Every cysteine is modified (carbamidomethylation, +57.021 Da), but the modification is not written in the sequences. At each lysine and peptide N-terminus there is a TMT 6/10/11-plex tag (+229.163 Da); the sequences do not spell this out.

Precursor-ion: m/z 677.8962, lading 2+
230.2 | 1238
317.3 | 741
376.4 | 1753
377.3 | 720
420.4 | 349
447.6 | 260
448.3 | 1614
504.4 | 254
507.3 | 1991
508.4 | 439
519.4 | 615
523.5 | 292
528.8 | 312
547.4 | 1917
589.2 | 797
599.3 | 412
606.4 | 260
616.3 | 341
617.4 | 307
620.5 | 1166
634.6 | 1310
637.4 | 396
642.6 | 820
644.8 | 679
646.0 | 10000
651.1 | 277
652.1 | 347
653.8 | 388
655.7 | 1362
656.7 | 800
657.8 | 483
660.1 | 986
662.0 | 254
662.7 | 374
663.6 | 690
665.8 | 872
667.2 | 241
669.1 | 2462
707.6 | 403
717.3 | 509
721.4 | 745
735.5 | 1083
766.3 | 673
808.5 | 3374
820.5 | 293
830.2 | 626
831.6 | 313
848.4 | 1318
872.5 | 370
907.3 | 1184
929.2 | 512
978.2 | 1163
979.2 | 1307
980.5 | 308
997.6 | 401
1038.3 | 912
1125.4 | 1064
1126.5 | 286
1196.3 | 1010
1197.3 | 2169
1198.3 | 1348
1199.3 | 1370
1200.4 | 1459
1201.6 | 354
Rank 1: SMVSTIMK
Reliability: secure, 99%
Could also be: nothing close
Molecular formula: C53[13C]8H109N11[15N]2O16S2
Backbone bonds with an ion: 7 of 7
Source protein: Dual E2 ubiquitin-conjugating enzyme/E3 ubiquitin-protein ligase BIRC6 (BIRC6, Q9NR09)
Protein positions: 3124-3131
Species: Homo sapiens
Neutral mass: 1353.778 Da
Residues the ladder does not order: none
Marked peaks: y5+ at 808.5; p-H2O++ at 669.1; y2+ at 507.3; b3+ at 547.4; y1+ at 376.4; b2+ at 448.3; b6+ at 848.4; b4+ at 634.6; y3+ at 620.5; b5+ at 735.5; y4+ at 721.4; b1+ at 317.3; a3+ at 519.4; b5-H2O+ at 717.3; y2+ iso1 at 508.4; a2+ at 420.4; b4-H2O+ at 616.3; a6+ at 820.5; a4+ at 606.4

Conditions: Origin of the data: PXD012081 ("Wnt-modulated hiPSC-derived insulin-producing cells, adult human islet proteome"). The sample material stems from Homo sapiens. The sample: run type: fraction series; material: hiPSC-derived pancreatic endocrine cells and adult pancreatic islets (mixed in TMT pool); extract: basic pH reversed-phase peptide fraction. Proteins were cut into peptides with trypsin. Fragmentation: CID; instrument: Orbitrap Fusion. Fragments were measured at unit resolution, so match them within 0.5 m/z.